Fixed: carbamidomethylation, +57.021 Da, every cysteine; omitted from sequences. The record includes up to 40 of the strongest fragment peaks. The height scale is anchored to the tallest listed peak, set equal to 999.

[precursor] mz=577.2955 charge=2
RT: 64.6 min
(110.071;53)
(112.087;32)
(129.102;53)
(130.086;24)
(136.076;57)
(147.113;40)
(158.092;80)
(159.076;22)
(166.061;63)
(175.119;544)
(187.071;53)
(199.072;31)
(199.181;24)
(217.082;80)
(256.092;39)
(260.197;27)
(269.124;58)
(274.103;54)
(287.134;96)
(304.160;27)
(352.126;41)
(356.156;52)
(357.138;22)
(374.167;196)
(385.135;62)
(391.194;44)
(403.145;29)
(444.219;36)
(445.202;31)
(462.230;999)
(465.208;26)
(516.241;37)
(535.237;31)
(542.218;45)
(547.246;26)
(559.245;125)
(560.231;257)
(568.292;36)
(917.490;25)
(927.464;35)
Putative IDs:
  [+27.9949]-HADLVNSELK, weak, 40%
Observed mass: 1152.576 Da
Marked peaks: b1 (166.061) | imm H (110.071) | y1-18 (129.102) | b3 (352.126) | y1 (147.113) | prec-18^2+ (568.292) | y2 (260.197) | b4 (465.208) | y8 (917.490) | y1-17 (130.086)

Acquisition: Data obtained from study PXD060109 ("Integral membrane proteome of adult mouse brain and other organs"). Sample origin: Mus musculus. Proteolysis was carried out with trypsin.